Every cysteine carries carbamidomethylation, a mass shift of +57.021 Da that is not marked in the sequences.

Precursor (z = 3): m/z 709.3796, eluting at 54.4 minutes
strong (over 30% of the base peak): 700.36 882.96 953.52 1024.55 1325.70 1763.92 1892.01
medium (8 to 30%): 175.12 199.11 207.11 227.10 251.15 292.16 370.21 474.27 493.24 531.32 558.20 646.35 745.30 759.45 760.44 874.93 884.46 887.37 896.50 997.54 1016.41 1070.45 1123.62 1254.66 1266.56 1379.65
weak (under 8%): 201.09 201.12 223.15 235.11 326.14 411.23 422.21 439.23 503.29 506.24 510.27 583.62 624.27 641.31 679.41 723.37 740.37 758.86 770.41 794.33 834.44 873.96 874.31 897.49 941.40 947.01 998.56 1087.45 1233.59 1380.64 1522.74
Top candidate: AYKPGNGLAMVAGHIDALTAR [very high]
PTMs: none; Elemental formula: C93H152N28O27S; Calculated mass: 2125.1102 Da; Precursor error: +3.2 ppm; Explained intensity: 52%; Backbone bonds with an ion: 12 of 20; Source protein: Vacuolar aminopeptidase 1 (SMACR_04402, A0A8S8ZKZ4); Residues: 127-147; Taxon: Sordaria macrospora; Observed mass: 2125.117 Da
Ion assignments: 175.12 [y1], 207.11 [a2], 223.15 [internal-HI-CO], 235.11 [b2], 251.15 [internal-HI], 292.16 [internal-YK], 439.23 [internal-PGNGL], 493.24 [b10-H2O^2], 510.27 [internal-PGNGLA], 531.32 [y5], 646.35 [y6], 759.45 [y7], 873.96 [y18-NH3^2], 896.50 [y8], 953.52 [y9], 1024.55 [y10], 1123.62 [y11], 1254.66 [y12], 1325.70 [y13], 1763.92 [y18], 1892.01 [y19]

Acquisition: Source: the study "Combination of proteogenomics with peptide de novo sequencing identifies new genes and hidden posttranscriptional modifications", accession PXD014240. The analysed material came from Sordaria macrospora. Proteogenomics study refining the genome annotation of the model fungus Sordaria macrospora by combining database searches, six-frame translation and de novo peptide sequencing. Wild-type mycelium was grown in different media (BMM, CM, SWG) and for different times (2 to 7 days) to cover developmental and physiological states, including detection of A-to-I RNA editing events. Sample details: strain: R19027 (wild type); genotype: wild type; genome: PRJNA391581; material: mycelium; time: 7 days; medium: BMM liquid medium; method: trypsin digestion, pH 8. Proteins were cut into peptides with trypsin.